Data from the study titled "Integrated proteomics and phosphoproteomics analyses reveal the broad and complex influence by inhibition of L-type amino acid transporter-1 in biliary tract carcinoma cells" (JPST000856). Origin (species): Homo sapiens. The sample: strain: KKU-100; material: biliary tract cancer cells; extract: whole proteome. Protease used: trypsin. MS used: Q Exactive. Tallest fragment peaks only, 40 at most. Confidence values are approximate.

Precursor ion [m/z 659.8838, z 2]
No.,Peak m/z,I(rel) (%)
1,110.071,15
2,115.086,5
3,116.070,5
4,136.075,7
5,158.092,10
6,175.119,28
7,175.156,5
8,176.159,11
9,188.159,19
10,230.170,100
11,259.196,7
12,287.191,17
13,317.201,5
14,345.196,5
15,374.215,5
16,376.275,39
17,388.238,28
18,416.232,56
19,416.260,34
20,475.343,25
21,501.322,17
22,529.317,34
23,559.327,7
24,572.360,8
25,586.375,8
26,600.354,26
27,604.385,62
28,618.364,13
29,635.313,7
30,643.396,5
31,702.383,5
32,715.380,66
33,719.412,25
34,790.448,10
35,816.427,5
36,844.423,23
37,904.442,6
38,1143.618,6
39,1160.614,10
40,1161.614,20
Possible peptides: {"[+229.1629]-GELAN[+0.9840]EVK[+229.1629]": "99%"}
Molecular formula: C52[13C]8H101N11[15N]2O19 | Explained intensity: 71% | Bonds covered: 7 of 7 | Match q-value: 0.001 | Protein match: Myosin-9 (MYH9, P35579) | Position in protein: 1227-1234 | Observed mass: 1317.753 Da | Stretches of unproven order: none
Fragment assignments:
- intact tag, 230.170
- a1, 259.196
- b1, 287.191
- y1, 376.275
- a2, 388.238
- b2, 416.232
- y2, 475.343
- a3, 501.322
- b3, 529.317
- a4, 572.360
- y3-H2O, 586.375
- b4, 600.354
- y3, 604.385
- y4-NH3, 702.383
- b5, 715.380
- y4, 719.412
- y5, 790.448
- a6, 816.427
- b6, 844.423